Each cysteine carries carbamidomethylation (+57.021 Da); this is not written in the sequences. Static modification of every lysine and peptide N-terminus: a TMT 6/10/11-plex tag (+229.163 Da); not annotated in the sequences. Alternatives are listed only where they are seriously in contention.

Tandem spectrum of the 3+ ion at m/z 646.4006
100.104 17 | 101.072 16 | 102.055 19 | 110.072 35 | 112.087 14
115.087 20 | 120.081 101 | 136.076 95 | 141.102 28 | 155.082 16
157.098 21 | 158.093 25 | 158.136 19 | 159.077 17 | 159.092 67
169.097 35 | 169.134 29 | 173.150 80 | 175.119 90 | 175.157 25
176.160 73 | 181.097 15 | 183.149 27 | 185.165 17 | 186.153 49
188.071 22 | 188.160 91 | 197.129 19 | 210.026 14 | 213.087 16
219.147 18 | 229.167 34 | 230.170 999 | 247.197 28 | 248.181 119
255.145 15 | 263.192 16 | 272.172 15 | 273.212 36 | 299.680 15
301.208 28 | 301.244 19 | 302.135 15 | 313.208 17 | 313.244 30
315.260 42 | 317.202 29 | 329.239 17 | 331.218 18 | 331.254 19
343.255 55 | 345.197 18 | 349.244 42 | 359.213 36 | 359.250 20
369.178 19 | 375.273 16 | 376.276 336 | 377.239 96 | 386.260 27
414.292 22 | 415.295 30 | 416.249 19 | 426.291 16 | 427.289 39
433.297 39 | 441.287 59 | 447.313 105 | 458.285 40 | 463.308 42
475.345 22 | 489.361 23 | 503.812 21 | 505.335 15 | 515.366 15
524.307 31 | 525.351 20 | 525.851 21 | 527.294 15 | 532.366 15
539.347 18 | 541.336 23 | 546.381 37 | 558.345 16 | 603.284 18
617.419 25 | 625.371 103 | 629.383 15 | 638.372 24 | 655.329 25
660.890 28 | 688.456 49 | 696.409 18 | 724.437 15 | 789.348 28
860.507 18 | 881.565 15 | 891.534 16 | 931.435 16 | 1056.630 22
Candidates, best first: {"FFKPVGDAAVAK": "firm, 99%"}
Formula: C84[13C]12H152N17[15N]3O21
Explained intensity: 48%
Backbone bonds with an ion: 9 of 11
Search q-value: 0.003
Observed mass: 1936.180 Da
Residues the ladder does not order: P4-V5, G6-D7
Peak labels:
immonium F	120.081
tag ion	230.170
a1+	349.244
y1-NH3+	359.250
int(PVGD)	369.178
y1+	376.276
b1+	377.239
b3++	441.287
y2+	447.313
b2+	524.307
b5++	539.347
y3+	546.381
y4+	617.419
b7++	625.371
b8++	660.890
y5+	688.456
b9++	696.409
y7+	860.507
b3+	881.565
y9+	1056.630

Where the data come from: organism=Emiliania huxleyi. Protein digestion was performed with trypsin. Acquisition details: instrument Q Exactive HF, fragmentation HCD.